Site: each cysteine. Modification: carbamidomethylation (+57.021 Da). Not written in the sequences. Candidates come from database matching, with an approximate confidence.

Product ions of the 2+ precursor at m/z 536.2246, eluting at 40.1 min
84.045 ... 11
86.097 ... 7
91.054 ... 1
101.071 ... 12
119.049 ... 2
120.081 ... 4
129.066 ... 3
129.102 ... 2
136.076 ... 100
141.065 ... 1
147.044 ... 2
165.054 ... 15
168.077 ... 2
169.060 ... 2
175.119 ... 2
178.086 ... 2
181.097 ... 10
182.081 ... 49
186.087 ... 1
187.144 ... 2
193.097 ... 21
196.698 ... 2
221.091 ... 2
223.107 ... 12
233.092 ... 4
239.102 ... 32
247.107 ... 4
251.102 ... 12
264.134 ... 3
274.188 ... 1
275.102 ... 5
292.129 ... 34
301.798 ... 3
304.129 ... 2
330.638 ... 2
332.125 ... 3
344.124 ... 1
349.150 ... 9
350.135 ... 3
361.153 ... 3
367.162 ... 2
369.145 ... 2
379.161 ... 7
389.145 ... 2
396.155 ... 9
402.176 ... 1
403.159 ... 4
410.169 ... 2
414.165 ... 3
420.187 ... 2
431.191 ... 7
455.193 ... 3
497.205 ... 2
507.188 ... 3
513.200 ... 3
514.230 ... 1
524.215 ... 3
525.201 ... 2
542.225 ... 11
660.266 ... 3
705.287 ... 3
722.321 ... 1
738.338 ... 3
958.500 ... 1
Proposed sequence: YSYQYQGY [0.99]
PTMs: none
Formula: C51H62N10O16
Precursor error: +0.1 ppm
Matched intensity: 72%
Bond coverage: 6 of 7
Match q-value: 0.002
Source protein: Peptidase A1 domain-containing protein (SMACR_07843, A0A8S8ZLD4)
Organism: Sordaria macrospora
Measured neutral mass: 1070.435 Da
Residues the ladder does not order: Y1-S2
Annotation: {"imm Q-17": 84.045, "imm Q": 101.071, "imm Y": 136.076, "y1": 182.081, "internal QG": 186.087, "y2-18": 221.091, "a2": 223.107, "b2-18": 233.092, "y2": 239.102, "b2": 251.102, "internal YQ-28": 264.134, "internal YQ": 292.129, "y3-18": 349.150, "y3-17": 350.135, "internal SYQ-18": 361.153, "y3": 367.162, "internal SYQ": 379.161, "b3-18": 396.155, "b3": 414.165, "internal QYQ": 420.187, "internal YQY": 455.193, "y4-17": 513.200, "a4": 514.230, "b4-18": 524.215, "b4-17": 525.201, "b4": 542.225, "b5": 705.287}

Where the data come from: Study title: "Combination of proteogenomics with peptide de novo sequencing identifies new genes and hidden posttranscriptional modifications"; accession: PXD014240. This one is from Sordaria macrospora. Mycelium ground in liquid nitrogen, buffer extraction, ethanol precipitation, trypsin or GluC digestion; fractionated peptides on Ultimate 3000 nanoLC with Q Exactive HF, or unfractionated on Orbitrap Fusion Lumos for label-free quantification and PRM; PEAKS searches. Sample details: strain: R19027 (wild type); genotype: wild type; genome: PRJNA391581; material: mycelium; time: 7 days; medium: BMM liquid medium; method: trypsin digestion, pH 8. The protease used was trypsin.